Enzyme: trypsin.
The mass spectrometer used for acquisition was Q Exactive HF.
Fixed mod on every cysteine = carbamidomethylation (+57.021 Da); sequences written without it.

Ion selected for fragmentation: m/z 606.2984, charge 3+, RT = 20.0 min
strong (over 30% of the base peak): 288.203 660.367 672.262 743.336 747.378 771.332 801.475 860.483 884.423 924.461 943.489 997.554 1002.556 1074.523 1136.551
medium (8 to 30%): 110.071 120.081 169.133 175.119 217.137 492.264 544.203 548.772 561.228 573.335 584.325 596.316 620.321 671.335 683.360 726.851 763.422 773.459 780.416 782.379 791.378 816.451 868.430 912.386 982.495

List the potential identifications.
* FAQETGDAHSLSAVDIR | 0.99

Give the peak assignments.
m/z 175.119: y1
m/z 288.203: y2
m/z 573.335: y5
m/z 660.367: y6
m/z 860.483: y8
m/z 671.335: y13^2
m/z 726.851: y14-H2O^2
m/z 791.378: y15-NH3^2
m/z 110.071: Imm-H
m/z 120.081: Imm-F